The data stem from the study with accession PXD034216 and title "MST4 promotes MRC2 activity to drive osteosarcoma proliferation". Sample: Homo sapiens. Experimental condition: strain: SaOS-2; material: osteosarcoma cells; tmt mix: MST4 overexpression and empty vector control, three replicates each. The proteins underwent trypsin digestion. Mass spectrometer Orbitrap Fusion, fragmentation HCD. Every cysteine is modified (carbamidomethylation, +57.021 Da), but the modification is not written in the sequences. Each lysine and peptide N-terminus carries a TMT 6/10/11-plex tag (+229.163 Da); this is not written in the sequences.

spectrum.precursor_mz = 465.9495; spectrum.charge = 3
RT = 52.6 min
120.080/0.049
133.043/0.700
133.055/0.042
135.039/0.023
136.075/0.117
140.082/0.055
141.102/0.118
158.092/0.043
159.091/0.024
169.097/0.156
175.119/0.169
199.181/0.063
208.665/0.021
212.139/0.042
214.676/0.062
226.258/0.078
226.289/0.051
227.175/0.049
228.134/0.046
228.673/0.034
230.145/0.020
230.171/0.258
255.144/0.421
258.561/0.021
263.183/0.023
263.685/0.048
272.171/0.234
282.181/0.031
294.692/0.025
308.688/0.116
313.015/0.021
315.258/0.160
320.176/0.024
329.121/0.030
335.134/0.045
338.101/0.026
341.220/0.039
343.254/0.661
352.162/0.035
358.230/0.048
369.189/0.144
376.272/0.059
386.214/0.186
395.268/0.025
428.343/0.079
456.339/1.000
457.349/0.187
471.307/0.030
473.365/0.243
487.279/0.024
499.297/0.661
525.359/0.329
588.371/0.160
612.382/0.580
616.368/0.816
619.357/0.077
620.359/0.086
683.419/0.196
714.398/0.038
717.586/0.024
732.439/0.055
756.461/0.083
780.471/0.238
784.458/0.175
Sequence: LICPAILNPR
Posterior probability: 99%
Mods: only the fixed ones
Formula: C60[13C]4H111N16[15N]O15S
Calculated monoisotopic mass: 1394.8271 Da
Mass error: -0.3 ppm
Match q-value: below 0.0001
Source protein: Ras GTPase-activating protein 1 (RASA1, P20936)
Residues: 904-913
Organism: Homo sapiens
Residues the ladder does not order: none
Peak assignments:
120.080/0.049 none
133.043/0.700 imm C(cam)
133.055/0.042 none
135.039/0.023 none
136.075/0.117 none
140.082/0.055 none
141.102/0.118 int(PA-28)
158.092/0.043 y1-17
159.091/0.024 none
169.097/0.156 int(PA)
175.119/0.169 y1
199.181/0.063 int(IL-28)
208.665/0.021 none
212.139/0.042 none
214.676/0.062 none
226.258/0.078 none
226.289/0.051 none
227.175/0.049 int(IL)
228.134/0.046 int(LN)
228.673/0.034 none
230.145/0.020 none
230.171/0.258 whole tag
255.144/0.421 y2-17
258.561/0.021 none
263.183/0.023 none
263.685/0.048 none
272.171/0.234 y2
282.181/0.031 int(PAI)
294.692/0.025 none
308.688/0.116 none
313.015/0.021 none
315.258/0.160 a1
320.176/0.024 none
329.121/0.030 none
335.134/0.045 none
338.101/0.026 none
341.220/0.039 int(ILN)
343.254/0.661 b1
352.162/0.035 none
358.230/0.048 none
369.189/0.144 y3-17
376.272/0.059 none
386.214/0.186 y3
395.268/0.025 none
428.343/0.079 a2
456.339/1.000 b2
457.349/0.187 none
471.307/0.030 none
473.365/0.243 none
487.279/0.024 none
499.297/0.661 y4
525.359/0.329 none
588.371/0.160 a3
612.382/0.580 y5
616.368/0.816 b3
619.357/0.077 none
620.359/0.086 none
683.419/0.196 y6
714.398/0.038 none
717.586/0.024 none
732.439/0.055 none
756.461/0.083 a5
780.471/0.238 y7
784.458/0.175 b5